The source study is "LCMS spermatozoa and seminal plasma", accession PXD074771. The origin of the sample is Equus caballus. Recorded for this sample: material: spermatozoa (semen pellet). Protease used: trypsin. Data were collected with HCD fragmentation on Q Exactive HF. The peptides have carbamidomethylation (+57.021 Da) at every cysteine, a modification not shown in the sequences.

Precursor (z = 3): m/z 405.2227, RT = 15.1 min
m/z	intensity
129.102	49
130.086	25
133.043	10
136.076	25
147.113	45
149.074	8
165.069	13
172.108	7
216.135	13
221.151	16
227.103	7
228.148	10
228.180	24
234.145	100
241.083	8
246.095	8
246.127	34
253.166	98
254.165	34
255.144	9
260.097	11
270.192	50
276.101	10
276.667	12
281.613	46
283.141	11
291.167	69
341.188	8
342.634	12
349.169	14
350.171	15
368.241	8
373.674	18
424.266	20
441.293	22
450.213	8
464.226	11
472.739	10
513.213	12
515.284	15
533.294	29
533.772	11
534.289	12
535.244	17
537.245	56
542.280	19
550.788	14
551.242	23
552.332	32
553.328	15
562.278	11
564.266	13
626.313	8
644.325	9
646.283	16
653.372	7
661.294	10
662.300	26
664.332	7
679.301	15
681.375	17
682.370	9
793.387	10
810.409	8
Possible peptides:
1. IRPGQEELGSK: 99%
PTMs: none | Calculated mass: 1212.6463 Da | Error: +0.0 ppm | Bond coverage: 10 of 10 | Residues whose order the peaks leave open: none
Ions assigned:
129.102	49	y1-H2O
130.086	25	y1-NH3
133.043	10	?
136.076	25	?
147.113	45	y1
149.074	8	?
165.069	13	?
172.108	7	?
216.135	13	y2-H2O
221.151	16	?
227.103	7	?
228.148	10	?
228.180	24	?
234.145	100	y2
241.083	8	?
246.095	8	?
246.127	34	?
253.166	98	b2-NH3
254.165	34	?
255.144	9	?
260.097	11	?
270.192	50	b2
276.101	10	?
276.667	12	b5++
281.613	46	?
283.141	11	y8+++
291.167	69	y3
341.188	8	b6++
342.634	12	?
349.169	14	?
350.171	15	?
368.241	8	?
373.674	18	?
424.266	20	b4
441.293	22	?
450.213	8	?
464.226	11	y9-NH3++
472.739	10	y9++
513.213	12	?
515.284	15	y5-H2O
533.294	29	y5
533.772	11	?
534.289	12	?
535.244	17	?
537.245	56	?
542.280	19	y10-NH3++
550.788	14	y10++
551.242	23	?
552.332	32	?
553.328	15	?
562.278	11	?
564.266	13	?
626.313	8	?
644.325	9	y6-H2O
646.283	16	?
653.372	7	?
661.294	10	?
662.300	26	?
664.332	7	?
679.301	15	?
681.375	17	?
682.370	9	?
793.387	10	b7-NH3
810.409	8	b7